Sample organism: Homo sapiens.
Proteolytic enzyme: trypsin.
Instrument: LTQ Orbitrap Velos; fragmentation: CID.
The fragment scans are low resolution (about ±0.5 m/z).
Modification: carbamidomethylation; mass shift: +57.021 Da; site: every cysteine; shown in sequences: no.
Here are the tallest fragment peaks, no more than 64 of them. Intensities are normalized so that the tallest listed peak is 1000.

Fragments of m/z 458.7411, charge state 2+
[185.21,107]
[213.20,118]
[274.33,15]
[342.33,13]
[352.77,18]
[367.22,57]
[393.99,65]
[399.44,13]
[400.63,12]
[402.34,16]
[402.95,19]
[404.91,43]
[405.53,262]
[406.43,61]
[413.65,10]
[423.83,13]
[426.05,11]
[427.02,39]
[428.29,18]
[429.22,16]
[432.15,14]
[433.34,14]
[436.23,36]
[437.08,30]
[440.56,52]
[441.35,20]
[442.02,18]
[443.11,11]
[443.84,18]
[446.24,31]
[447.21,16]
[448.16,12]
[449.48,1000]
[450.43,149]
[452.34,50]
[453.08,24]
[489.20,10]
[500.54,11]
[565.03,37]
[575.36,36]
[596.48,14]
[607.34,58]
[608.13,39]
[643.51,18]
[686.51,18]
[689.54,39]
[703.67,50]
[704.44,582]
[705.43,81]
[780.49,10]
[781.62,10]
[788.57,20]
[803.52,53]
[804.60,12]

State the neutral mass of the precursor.
M = (m/z − 1.00728) × 2 = 915.468 Da.

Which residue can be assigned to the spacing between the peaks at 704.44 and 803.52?
A difference of 99.08 is observed; it matches valine (V), residue mass 99.07.

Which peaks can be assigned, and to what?
575.36 = y5, 704.44 = y6 +E, 803.52 = y7 +V, 213.20 = b2 +IV, 185.21 = a2, 449.48 = parent-H2O 2+, 705.43 = y6 13C, 804.60 = y7 13C

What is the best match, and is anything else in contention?
  IVEM(+15.99)STSK(+6.02) (fairly confident, 90%)

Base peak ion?
m/z 449.48 = parent-H2O 2+; the whole peptide after loss of water.

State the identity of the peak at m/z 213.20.
mz=213.20; ion=b2; description=the first 2 residues (IV), charge 1+

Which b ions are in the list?
b2.

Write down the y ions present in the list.
y5, y6 and y7.